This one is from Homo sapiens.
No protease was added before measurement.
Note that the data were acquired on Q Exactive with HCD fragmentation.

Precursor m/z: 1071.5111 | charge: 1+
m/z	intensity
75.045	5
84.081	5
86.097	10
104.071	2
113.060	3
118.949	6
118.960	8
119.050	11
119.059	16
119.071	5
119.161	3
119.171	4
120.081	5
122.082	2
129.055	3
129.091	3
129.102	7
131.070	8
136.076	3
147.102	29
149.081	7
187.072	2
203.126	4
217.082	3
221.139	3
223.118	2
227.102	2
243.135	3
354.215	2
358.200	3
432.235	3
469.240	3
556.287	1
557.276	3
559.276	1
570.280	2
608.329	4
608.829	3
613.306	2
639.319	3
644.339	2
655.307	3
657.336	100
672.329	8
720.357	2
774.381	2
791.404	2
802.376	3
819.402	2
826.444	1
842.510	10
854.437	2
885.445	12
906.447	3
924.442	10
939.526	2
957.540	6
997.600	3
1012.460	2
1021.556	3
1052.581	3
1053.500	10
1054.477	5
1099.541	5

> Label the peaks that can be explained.
86.097 -> immonium L/I, 120.081 -> immonium F, 187.072 -> b2, 217.082 -> int. DT, 243.135 -> int. EI, 556.287 -> y4, 639.319 -> y5-H2O, 644.339 -> a6, 655.307 -> b6-NH3, 657.336 -> y5, 672.329 -> b6, 791.404 -> a7, 802.376 -> b7-NH3, 819.402 -> b7, 885.445 -> y7, 906.447 -> b8, 1053.500 -> p-H2O, 1054.477 -> p-NH3

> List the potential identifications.
GEIDTRFSF
Confidence: secure

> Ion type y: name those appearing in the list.
y4, y5 and y7.